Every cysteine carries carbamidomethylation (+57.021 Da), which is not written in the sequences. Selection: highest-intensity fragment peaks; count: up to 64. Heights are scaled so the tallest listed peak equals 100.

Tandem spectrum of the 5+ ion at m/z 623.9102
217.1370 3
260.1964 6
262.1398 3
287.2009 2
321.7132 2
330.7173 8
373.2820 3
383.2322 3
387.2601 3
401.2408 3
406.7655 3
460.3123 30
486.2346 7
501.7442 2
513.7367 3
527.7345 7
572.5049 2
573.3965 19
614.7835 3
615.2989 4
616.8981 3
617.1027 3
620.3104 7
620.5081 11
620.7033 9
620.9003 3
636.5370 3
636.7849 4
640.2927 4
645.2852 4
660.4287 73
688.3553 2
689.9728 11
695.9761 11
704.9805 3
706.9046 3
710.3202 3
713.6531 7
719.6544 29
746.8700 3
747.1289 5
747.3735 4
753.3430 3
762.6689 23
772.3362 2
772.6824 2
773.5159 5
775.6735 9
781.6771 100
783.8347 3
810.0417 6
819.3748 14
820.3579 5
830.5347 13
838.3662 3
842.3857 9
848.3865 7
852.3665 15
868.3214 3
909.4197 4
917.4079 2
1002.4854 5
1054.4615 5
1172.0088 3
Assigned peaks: y2 260.1964, y3 373.2820, y4 460.3123, y5 573.3965, y5^2 287.2009, y6 660.4287, y6^2 330.7173, y7 773.5159, y7^2 387.2601, y8 830.5347, y14^2 706.9046, b8 917.4079, b9 1054.4615, b9^2 527.7345, b14^2 783.8347, b15^2 852.3665, b19^3 695.9761, b20^3 719.6544, b21^3 762.6689, b22^2 1172.0088, b22^3 781.6771, b23^3 819.3748, b24^3 848.3865, y6-18^2 321.7132, y8-18^2 406.7655, p-18^5 620.3104, p-17^5 620.5081, LSLS internal 401.2408, p-17^5 isotope 620.7033, p-17^5 2nd isotope 620.9003
Best hit: MSSHHLSHHPCSPAHPPSTAEGLSLSLIK
Est. probability: 90%
Calculated monoisotopic mass: 3114.5128 Da
Explained intensity: 75%
Bond coverage: 13 of 28
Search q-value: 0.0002
Source protein: Prospero homeobox protein 1 (Prox1, P48437)
Residues: 528-556
Organism: Mus musculus
Precursor neutral mass: 3114.515 Da
Stretches of unproven order: M1-H8, P10-A14, P16-T19, I28-K29

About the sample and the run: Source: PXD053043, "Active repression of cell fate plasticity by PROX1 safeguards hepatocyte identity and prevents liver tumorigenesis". The sample was prepared from Mus musculus. Sample details: strain: C57BL/6N; extract: nuclear lysate immunoprecipitation. The peptides come from proteins digested with trypsin. Mass spectrometer Orbitrap Exploris 480, fragmentation HCD.